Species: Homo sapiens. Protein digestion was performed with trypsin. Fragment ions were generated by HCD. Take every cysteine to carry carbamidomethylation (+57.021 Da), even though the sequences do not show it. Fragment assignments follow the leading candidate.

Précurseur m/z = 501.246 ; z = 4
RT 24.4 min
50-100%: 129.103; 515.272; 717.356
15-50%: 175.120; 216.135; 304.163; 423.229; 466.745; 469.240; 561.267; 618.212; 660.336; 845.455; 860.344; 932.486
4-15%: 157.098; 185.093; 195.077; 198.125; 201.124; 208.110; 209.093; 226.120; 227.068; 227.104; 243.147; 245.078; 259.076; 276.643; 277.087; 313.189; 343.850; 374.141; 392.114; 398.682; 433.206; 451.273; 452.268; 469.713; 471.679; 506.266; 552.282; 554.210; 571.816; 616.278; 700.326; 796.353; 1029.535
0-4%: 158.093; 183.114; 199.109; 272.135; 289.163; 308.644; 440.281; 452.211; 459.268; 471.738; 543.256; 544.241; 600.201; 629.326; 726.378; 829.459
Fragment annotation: 129.103 (internal GV-CO), 157.098 (internal GV), 158.093 (y1-NH3), 175.120 (y1), 185.093 (internal PS), 198.125 (internal SK-H2O), 199.109 (internal PE-CO), 209.093 (internal PE-H2O), 216.135 (internal SK), 226.120 (b2-NH3), 227.068 (internal ED-H2O), 227.104 (internal PE), 243.147 (b2), 245.078 (internal ED), 259.076 (internal EM[Oxidation]-H2O), 272.135 (y4-H2O++), 277.087 (internal EM[Oxidation]), 304.163 (y2), 308.644 (b5++), 313.189 (internal PSK), 343.850 (y9+++), 374.141 (internal PEM[Oxidation]), 392.114 (internal M[Oxidation]ED), 423.229 (y7++), 433.206 (y3), 452.211 (b4-NH3), 466.745 (y8++), 469.240 (b4), 506.266 (y9-H2O++), 515.272 (y9++), 543.256 (y4-H2O), 544.241 (y4-NH3), 552.282 (b5-CH4SO), 561.267 (y4), 571.816 (y10++), 616.278 (b5), 618.212 (internal PEM[Oxidation]ED), 629.326 (y11++), 660.336 (y5), 700.326 (y6-NH3), 717.356 (y6), 796.353 (b7-CH4SO), 845.455 (y7), 860.344 (b7), 932.486 (y8), 1029.535 (y9)
Assignment: KNPEM[Oxidation]EDLPSKGVQEER
Match probability: 0.99
Mods: oxidation on M5
Share of listed intensity explained: 90%
Species: Homo sapiens
Neutral mass: 2000.955 Da